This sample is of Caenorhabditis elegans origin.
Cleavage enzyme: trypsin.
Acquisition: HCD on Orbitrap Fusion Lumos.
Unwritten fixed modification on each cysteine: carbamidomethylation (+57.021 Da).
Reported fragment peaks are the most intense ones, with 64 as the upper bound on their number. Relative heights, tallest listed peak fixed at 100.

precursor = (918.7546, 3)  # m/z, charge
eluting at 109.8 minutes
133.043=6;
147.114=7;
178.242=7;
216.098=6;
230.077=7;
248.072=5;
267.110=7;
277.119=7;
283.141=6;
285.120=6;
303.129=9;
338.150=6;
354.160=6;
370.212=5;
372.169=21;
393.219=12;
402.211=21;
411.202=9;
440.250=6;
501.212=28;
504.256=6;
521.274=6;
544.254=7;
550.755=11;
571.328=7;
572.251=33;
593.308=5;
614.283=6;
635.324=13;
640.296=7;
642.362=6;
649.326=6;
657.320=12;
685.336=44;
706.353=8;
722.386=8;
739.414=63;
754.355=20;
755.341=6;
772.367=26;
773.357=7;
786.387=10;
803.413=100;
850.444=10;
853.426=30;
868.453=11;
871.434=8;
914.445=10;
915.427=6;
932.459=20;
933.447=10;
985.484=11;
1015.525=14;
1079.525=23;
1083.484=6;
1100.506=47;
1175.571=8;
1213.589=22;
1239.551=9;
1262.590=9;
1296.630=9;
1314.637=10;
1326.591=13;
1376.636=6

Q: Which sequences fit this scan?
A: AYHEALSVNDITNSCFEPANQM[+15.9949]VK
Certainty: confident

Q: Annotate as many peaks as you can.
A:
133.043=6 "imm. C(cam)";
147.114=7 "y1";
178.242=7 "n/a";
216.098=6 "TN internal";
230.077=7 "ND internal";
248.072=5 "SC internal";
267.110=7 "HE internal";
277.119=7 "FE internal";
283.141=6 "PAN internal";
285.120=6 "n/a";
303.129=9 "n/a";
338.150=6 "HEA internal";
354.160=6 "b3-H2O";
370.212=5 "y7-CH4SO++";
372.169=21 "b3";
393.219=12 "y3";
402.211=21 "y7++";
411.202=9 "PANQ internal";
440.250=6 "n/a";
501.212=28 "b4";
504.256=6 "y4-NH3";
521.274=6 "y4";
544.254=7 "a5";
550.755=11 "b10++";
571.328=7 "y5-CH4SO";
572.251=33 "b5";
593.308=5 "n/a";
614.283=6 "n/a";
635.324=13 "y5";
640.296=7 "n/a";
642.362=6 "y6-CH4SO";
649.326=6 "n/a";
657.320=12 "n/a";
685.336=44 "b6";
706.353=8 "y6";
722.386=8 "n/a";
739.414=63 "y7-CH4SO";
754.355=20 "b7-H2O";
755.341=6 "n/a";
772.367=26 "b7";
773.357=7 "n/a";
786.387=10 "y7-NH3";
803.413=100 "y7";
850.444=10 "n/a";
853.426=30 "b8-H2O";
868.453=11 "y8-CH4SO";
871.434=8 "b8";
914.445=10 "y8-H2O";
915.427=6 "y8-NH3";
932.459=20 "y8";
933.447=10 "n/a";
985.484=11 "b9";
1015.525=14 "y9-CH4SO";
1079.525=23 "y9";
1083.484=6 "b10-NH3";
1100.506=47 "b10";
1175.571=8 "n/a";
1213.589=22 "b11";
1239.551=9 "y10";
1262.590=9 "y11-CH4SO";
1296.630=9 "b12-H2O";
1314.637=10 "b12";
1326.591=13 "y11";
1376.636=6 "y12-CH4SO"

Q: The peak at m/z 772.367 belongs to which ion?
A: Identity of m/z 772.367: b7 - the first 7 residues (AYHEALS), charge 1+.

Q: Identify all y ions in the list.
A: y1, y3, y4, y5, y6, y7, y8, y9, y10 and y11.